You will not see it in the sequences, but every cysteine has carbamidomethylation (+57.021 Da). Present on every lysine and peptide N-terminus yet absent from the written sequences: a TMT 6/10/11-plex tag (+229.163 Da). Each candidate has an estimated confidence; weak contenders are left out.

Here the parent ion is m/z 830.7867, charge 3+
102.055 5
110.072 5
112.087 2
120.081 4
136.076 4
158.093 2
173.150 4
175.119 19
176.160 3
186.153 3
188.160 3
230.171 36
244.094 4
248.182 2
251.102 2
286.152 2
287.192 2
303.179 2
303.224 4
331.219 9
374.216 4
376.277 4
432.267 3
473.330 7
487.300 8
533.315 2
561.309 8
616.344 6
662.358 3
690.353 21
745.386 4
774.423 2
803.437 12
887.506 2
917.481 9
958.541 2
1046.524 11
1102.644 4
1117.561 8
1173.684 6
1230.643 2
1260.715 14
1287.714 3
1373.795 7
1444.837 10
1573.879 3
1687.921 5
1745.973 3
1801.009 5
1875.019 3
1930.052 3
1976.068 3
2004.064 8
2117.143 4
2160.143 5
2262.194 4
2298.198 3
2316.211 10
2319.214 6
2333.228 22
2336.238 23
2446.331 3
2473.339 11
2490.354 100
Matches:
1) TTEELNEALSAKEEIAQR (confidence 99%)
Modified residues: only the fixed ones; Calculated mass: 2489.3379 Da; Backbone bonds with an ion: 17 of 17; From protein: Protein Hook homolog 3 (HOOK3, Q86VS8); Location: 181-198; Taxon: Homo sapiens; Stretches of unproven order: none
Peak labels:
175.119,y(1)
303.179,y(2)
374.216,y(3)
487.300,y(4)
616.344,y(5)
745.386,y(6)
1102.644,y(7)
1173.684,y(8)
1260.715,y(9)
1373.795,y(10)
1444.837,y(11)
1573.879,y(12)
1687.921,y(13)
1801.009,y(14)
1930.052,y(15)
2160.143,y(17)
331.219,b(1)
432.267,b(2)
561.309,b(3)
690.353,b(4)
803.437,b(5)
917.481,b(6)
1046.524,b(7)
1117.561,b(8)
1230.643,b(9)
1745.973,b(12)
1875.019,b(13)
2004.064,b(14)
2117.143,b(15)
158.093,y(1)-NH3
286.152,y(2)-NH3
303.224,a(1)
533.315,a(3)
662.358,a(4)
1976.068,a(14)
2490.354,prec
244.094,int(NE)
102.055,immonium E
112.087,immonium R-NH3
230.171,tag ion

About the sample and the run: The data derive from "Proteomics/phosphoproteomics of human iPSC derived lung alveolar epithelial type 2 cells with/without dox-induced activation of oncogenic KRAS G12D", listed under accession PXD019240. Derived from Homo sapiens. Sample details: strain: iPSC line with NKX2-1 GFP and SFTPC tdTomato reporters; material: iPSC-derived alveolar epithelial type 2 cells; genotype: doxycycline-inducible KRAS G12D in AAVS1; extract: whole proteome; tmt mix: doxycycline vs vehicle. Protease used: trypsin. MS instrument: Q Exactive HF-X. The software merged each recognised isotope cluster into one peak at charge 1.